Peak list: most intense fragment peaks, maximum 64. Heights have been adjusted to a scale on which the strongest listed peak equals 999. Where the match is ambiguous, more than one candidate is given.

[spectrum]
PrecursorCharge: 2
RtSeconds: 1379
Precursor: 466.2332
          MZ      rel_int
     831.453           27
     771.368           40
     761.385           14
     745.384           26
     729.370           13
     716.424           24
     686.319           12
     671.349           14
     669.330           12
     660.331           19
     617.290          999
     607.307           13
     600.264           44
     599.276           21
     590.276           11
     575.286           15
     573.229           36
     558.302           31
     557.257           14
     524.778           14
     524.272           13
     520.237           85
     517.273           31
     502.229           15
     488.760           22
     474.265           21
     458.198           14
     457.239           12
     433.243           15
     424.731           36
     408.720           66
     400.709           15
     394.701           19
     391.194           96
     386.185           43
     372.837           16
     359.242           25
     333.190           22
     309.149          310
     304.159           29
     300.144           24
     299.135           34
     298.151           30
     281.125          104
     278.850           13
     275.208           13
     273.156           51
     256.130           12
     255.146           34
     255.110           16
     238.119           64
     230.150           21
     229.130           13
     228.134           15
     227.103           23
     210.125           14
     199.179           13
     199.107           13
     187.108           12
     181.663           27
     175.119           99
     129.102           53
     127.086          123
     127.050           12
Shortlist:
1) DRADDLAR (prob. 90%)
Molecular formula: C36H62N14O15 | Monoisotopic mass: 930.4519 Da | Precursor mass error: -0.1 ppm | Intensity explained: 11% | Bond coverage: 6 of 7 | Organism: Mycobacterium tuberculosis | Observed mass: 930.452 Da | Order taken from the database: A3-D4
Assignments: 175.12 (y1); 359.24 (y3); 474.27 (y4); 660.33 (y6); 408.72 (y7(2+)); 458.20 (b4); 573.23 (b5); 686.32 (b6); 229.13 (y2-17); 457.24 (y4-17); 255.11 (b2-17)

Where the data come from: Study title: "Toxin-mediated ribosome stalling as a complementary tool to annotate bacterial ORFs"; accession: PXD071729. The sample originates from Mycobacterium tuberculosis H37Rv. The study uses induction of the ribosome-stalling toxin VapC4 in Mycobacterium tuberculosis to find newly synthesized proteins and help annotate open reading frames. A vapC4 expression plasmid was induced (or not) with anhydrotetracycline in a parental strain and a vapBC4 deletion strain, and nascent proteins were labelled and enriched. Digestion of the proteins employed trypsin. These spectra were measured on Orbitrap Eclipse.